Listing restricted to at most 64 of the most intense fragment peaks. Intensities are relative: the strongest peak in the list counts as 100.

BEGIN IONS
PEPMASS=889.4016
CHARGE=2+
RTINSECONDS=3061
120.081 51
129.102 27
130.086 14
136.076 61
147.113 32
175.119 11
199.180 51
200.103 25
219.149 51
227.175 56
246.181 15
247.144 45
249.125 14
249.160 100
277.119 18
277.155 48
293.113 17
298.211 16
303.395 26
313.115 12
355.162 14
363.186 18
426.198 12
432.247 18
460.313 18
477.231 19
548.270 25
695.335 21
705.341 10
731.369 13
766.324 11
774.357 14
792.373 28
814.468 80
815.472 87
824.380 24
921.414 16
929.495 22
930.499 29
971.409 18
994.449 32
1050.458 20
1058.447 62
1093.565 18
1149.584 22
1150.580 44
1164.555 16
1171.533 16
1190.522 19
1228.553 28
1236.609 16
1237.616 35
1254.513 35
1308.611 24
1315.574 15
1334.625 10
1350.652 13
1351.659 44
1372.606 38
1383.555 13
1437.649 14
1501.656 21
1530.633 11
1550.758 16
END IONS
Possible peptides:
- LYEGSGLSMEFSNSEK	99%
Elemental formula: C76H116N18O29S; Calculated monoisotopic mass: 1776.7876 Da; Precursor error: +0.6 ppm; Share of listed intensity explained: 32%; Backbone bonds with an ion: 10 of 15; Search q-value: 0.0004; Neutral mass: 1776.789 Da; Residues whose order the peaks leave open: L1-Y2, M9-S12, S14-E15
What each peak is:
147.11  y1
363.19  y3
477.23  y4
971.41  y8
1058.45  y9
1171.53  y10
1228.55  y11
1315.57  y12
1372.61  y13
1501.66  y14
277.16  b2
129.10  y1-H2O
130.09  y1-NH3
249.16  a2
120.08  immonium F
136.08  immonium Y
Likely also present: ILAQNSGYDPQETIVK/2 at m/z 888.46, with b2 227.18, y2 246.18, b3 298.21, y4 460.31, y7 814.47, y8 929.50, y10 1149.58, y11 1236.61, y12 1350.65

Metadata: The digesting enzyme was trypsin. Method used for fragmentation: HCD.